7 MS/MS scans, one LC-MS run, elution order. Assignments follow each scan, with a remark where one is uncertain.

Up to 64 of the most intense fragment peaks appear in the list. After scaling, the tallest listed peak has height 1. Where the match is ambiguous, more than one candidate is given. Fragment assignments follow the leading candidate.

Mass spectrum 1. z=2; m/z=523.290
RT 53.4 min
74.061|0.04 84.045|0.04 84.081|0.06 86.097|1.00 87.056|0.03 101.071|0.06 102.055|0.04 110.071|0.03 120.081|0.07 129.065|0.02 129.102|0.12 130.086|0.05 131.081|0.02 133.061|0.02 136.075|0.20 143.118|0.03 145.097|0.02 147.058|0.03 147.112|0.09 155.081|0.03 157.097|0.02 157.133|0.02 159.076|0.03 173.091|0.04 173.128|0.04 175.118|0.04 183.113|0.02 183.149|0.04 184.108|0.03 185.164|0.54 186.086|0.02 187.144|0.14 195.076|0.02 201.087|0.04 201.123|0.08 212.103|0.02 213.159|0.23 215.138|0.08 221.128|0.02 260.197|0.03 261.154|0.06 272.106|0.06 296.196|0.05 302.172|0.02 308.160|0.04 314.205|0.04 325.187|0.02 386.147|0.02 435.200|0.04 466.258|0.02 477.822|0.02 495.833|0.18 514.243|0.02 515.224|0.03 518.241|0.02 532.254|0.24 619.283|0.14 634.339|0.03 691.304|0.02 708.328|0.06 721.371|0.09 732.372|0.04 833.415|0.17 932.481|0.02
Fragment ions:
86.097  imm. L/I
185.164  a2
532.254  y5
213.159  b2
833.415  y8
129.102  y1-H2O
147.112  y1
201.123  internal VT
84.081  imm. K-NH3
272.106  internal C[Propionamide]P
261.154  y3
296.196  b3-H2O
130.086  y1-NH3
314.205  b3
74.061  imm. T
732.372  y7
173.128  internal VT-CO
515.224  y5-NH3
155.081  internal PG
932.481  y9
183.113  internal VT-H2O
212.103  internal PGG
386.147  internal C[Propionamide]PGG
302.172  internal TSL
ID: IVTSLC[Propionamide]PGGK, leaning, 70%

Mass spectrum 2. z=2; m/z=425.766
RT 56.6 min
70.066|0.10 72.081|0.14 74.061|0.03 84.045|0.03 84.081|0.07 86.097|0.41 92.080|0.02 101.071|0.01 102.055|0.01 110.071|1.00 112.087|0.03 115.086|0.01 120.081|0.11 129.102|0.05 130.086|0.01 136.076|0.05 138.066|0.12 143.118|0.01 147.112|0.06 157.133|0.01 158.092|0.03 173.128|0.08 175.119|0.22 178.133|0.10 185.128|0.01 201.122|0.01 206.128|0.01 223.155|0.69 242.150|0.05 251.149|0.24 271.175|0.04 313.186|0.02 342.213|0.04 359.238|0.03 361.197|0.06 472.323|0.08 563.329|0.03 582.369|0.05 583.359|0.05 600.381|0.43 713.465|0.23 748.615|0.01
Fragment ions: nothing assigned
ID: no peptide assigned

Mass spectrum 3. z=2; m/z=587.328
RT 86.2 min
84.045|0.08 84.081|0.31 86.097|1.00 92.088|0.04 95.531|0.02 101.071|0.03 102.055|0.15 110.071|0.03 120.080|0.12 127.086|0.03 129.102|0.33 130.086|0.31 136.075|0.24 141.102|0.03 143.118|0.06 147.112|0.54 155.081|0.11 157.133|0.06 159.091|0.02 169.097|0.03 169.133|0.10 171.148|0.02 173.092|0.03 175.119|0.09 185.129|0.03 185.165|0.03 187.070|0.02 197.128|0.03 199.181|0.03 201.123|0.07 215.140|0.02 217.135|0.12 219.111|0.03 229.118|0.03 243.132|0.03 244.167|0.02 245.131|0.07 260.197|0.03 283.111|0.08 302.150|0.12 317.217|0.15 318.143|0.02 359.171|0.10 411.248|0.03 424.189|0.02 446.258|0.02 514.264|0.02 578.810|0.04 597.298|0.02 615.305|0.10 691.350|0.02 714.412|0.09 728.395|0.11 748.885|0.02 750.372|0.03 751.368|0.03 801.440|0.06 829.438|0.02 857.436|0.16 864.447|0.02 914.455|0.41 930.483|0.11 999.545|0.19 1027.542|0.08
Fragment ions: nothing assigned
ID: no reliable match

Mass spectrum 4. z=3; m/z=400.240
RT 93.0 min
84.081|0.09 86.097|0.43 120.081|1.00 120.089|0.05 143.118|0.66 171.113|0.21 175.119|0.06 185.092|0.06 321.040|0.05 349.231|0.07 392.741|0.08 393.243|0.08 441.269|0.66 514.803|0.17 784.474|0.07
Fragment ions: nothing assigned
ID: unidentified

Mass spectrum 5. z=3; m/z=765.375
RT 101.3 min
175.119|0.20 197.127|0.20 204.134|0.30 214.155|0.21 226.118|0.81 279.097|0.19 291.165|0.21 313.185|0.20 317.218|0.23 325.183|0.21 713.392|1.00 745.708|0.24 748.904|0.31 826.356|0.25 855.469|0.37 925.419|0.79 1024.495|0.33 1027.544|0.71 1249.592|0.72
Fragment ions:
226.118  internal QP
925.419  y8
1249.592  y11
1024.495  y9
204.134  y2
826.356  y7
291.165  y3
214.155  a2
325.183  internal PQV
313.185  b3
ID: QLATQLNM[Oxidation]QPQVVNEYESGK picked at isotope +1, fairly confident, 85%
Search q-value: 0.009

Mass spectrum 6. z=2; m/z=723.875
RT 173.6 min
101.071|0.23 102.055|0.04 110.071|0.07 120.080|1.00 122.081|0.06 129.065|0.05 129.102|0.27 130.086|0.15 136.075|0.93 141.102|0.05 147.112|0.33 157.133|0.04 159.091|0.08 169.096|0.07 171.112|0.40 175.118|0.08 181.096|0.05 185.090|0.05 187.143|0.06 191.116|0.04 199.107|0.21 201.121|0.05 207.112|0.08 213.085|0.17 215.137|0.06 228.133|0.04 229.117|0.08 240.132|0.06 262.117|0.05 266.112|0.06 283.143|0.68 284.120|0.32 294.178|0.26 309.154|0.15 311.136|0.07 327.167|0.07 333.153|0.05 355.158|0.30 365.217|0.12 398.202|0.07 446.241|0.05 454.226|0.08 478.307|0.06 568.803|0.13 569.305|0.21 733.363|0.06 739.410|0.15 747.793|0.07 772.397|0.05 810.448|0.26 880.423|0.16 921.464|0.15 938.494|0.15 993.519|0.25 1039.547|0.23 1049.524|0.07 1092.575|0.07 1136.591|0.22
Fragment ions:
120.080  imm. F
136.075  imm. Y
283.143  a2
171.112  internal PT-CO
147.112  y1
129.102  y1-H2O
810.448  y7
294.178  y2
1039.547  y9
101.071  imm. Q
1136.591  y10
199.107  internal PT
938.494  y8
921.464  y8-NH3
739.410  y6
130.086  y1-NH3
568.803  y10++
365.217  y3
311.136  b2
398.202  internal PTQA
478.307  y4
181.096  internal PT-H2O
262.117  internal FN
333.153  internal AFN
228.133  internal NL
ID: YFPTQAFNLAFK, leaning, 75%

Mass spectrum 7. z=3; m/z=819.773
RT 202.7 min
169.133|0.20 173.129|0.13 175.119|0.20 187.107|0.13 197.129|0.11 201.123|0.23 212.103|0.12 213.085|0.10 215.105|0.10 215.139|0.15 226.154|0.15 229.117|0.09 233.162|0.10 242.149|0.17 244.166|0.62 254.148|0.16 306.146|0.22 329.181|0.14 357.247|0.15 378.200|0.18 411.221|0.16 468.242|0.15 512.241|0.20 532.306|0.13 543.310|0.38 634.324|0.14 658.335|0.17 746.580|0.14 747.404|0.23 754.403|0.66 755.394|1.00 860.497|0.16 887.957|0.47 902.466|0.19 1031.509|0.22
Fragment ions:
755.394  y7
244.166  y2
543.310  y5
201.123  internal IS
747.404  b7
306.146  b3
1031.509  y9
169.133  internal PV-CO
902.466  y8
378.200  y7++
658.335  y6
242.149  internal QI
254.148  internal GPV
860.497  b8
411.221  internal PVVD
357.247  y3
226.154  y2-H2O
329.181  internal ISQ
634.324  b6
173.129  internal IS-CO
187.107  internal VD-CO
197.129  internal PV
215.105  internal VD
213.085  internal PN[Deamidated]
229.117  internal VE
ID: TGFISQIIGPVVDVEFPN[Deamidated]GELPK, confident, 98%

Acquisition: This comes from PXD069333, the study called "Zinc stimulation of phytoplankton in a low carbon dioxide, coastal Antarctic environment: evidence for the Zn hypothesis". Shipboard incubation experiments with natural coastal Antarctic phytoplankton communities tested whether zinc, iron and vitamin B12 limit growth. Seawater was amended with iron, zinc, B12, combinations, or the iron chelator desferrioxamine B, and the biomass was analysed by metaproteomics to detect zinc and iron stress proteins. Experimental condition: organism: marine phytoplankton community (marine metagenome); material: seawater particulate biomass on GFF filter; setting: coastal Antarctic surface ocean, shipboard incubation; treatment: zinc. Proteolysis was carried out with trypsin. Instrument used: Orbitrap Fusion.